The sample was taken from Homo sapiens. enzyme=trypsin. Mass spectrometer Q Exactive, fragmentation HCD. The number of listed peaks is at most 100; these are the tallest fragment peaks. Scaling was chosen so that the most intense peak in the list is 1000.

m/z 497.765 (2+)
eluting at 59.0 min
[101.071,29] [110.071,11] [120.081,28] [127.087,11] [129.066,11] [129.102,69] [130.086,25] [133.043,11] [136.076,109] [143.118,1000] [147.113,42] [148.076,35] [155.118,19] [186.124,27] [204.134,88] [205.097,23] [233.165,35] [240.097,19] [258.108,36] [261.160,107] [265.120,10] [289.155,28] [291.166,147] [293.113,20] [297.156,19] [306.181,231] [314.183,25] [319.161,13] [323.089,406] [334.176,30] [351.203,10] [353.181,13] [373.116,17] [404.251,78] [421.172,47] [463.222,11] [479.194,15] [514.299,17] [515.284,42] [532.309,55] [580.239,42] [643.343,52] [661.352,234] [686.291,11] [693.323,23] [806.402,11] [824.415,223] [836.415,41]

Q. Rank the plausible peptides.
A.
#1 (+57.02)-LYEQLSGK, probability 85%

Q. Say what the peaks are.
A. [(143.118, "a(1)"), (661.352, "y(6)"), (306.181, "a(2)"), (824.415, "y(7)"), (291.166, "y(3)"), (136.076, "Imm-Y"), (204.134, "y(2)"), (404.251, "y(4)"), (129.102, "y(1)-H2O"), (532.309, "y(5)"), (643.343, "y(6)-H2O"), (421.172, "YEQ internal"), (147.113, "y(1)"), (515.284, "y(5)-NH3"), (258.108, "EQ internal"), (334.176, "b(2)"), (101.071, "Imm-Q"), (186.124, "y(2)-H2O"), (130.086, "y(1)-NH3"), (293.113, "YE internal"), (240.097, "EQ-H2O internal"), (514.299, "y(5)-H2O"), (463.222, "b(3)"), (806.402, "y(7)-H2O"), (265.120, "YE-CO internal")]

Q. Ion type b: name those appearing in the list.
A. b2 and b3.

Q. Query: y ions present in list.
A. y1, y2, y3, y4, y5, y6 and y7.

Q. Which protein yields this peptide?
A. Phosphatidylethanolamine-binding protein 1 (PEBP1, P30086), residues 180 to 187.

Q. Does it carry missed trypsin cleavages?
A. There are none.